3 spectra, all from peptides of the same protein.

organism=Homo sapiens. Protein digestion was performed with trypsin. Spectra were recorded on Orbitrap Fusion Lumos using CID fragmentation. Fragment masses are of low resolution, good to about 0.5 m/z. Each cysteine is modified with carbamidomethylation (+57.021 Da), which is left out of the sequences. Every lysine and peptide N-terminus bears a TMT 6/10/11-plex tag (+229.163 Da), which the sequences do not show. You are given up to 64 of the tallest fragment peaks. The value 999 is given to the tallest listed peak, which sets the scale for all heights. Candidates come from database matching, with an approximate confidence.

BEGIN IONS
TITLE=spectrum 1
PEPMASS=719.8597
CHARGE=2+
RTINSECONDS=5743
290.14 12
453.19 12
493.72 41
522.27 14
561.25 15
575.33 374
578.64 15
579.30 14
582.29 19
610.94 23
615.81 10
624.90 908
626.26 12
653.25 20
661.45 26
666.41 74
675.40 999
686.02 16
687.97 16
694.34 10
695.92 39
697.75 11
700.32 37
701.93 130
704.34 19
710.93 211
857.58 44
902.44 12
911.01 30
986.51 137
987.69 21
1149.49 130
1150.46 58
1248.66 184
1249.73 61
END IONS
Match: MYLGYEYVTA, 99%
Assigned peaks:
a4	666.41
parent-H2O²⁺	710.93
b5	857.58
b6	986.51
b6 M+1	987.69
b7	1149.49
b7 M+1	1150.46
b8	1248.66
b8 M+1	1249.73

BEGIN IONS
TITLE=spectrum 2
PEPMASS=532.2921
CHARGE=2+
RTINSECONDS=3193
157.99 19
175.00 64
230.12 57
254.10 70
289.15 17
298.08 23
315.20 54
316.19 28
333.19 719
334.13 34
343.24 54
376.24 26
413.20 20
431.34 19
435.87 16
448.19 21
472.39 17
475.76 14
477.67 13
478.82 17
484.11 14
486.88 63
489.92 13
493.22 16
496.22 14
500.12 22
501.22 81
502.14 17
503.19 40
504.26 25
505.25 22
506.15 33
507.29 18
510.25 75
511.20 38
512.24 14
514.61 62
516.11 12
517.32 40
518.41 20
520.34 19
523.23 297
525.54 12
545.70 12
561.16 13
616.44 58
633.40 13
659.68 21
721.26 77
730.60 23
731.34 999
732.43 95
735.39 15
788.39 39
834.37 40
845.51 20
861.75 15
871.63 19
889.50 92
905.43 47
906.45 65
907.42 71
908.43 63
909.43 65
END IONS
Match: LCLDGTR, 99%
Assigned peaks:
y1	175.00
y3	333.19
b1	343.24
y4	448.19
b2	503.19
parent-H2O²⁺	523.23
b3	616.44
y6	721.26
b4	731.34
b4 M+1	732.43
b5	788.39
b6	889.50

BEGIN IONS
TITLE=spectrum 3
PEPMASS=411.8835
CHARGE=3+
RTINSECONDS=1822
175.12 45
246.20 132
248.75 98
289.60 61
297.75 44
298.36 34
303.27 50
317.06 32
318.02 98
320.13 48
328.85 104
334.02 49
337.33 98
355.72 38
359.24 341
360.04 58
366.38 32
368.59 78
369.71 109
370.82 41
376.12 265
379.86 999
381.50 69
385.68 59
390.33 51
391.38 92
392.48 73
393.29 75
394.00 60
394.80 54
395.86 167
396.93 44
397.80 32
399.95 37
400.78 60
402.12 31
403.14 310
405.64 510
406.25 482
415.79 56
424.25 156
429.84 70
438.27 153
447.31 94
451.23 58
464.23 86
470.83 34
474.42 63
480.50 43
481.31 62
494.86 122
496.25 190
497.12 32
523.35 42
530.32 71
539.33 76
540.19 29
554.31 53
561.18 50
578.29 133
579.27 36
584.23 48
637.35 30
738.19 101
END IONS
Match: YANCHLAR, 99%
Assigned peaks:
y1	175.12
y2	246.20
y4²⁺	248.75
y5²⁺	328.85
y3	359.24
y3 M+1	360.04
b4²⁺	369.71
y6²⁺	385.68
b1	393.29
parent-H2O³⁺	406.25
b5²⁺	438.27
b2	464.23
b6²⁺	494.86
y4	496.25
y4 M+1	497.12
b3	578.29
b3 M+1	579.27
b4	738.19

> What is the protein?
Serotransferrin (TF, P02787).

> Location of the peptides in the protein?
MYLGYEYVTA (332-341), LCLDGTR (581-587), YANCHLAR (593-600).

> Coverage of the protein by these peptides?
Covered: 25 of 698 residues = 4%.